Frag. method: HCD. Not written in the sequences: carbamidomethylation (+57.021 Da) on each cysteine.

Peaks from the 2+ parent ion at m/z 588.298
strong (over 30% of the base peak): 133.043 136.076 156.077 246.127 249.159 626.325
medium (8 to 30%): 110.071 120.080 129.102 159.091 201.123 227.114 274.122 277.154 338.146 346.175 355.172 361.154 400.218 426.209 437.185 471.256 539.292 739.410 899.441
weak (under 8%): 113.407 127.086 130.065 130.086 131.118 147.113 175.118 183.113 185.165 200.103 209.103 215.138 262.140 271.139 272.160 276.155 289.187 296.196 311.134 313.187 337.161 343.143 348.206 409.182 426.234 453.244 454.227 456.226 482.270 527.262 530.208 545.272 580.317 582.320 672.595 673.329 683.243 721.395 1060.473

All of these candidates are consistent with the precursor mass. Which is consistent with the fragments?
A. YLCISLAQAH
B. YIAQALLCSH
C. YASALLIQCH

The answer is A.

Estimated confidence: confident
Annotation: imm Y at 136.08, a_2 at 249.16, y_1 at 156.08, y_6 at 626.33, LC-CO internal at 246.13, imm C(cam) at 133.04, y_2 at 227.11, y_4 at 426.21, b_2 at 277.15, b_3 at 437.19, LC internal at 274.12, y_8 at 899.44, y_7 at 739.41, y_3 at 355.17, imm H at 110.07, CIS internal at 361.15, y_5 at 539.29, IS internal at 201.12, y_3-NH3 at 338.15, SLAQ internal at 400.22, y_3-H2O at 337.16, AQ internal at 200.10, CIS-H2O internal at 343.14, LAQ internal at 313.19, SLA internal at 272.16, y_4-NH3 at 409.18, y_7-H2O at 721.40, IS-H2O internal at 183.11, y_2-H2O at 209.10, AQA internal at 271.14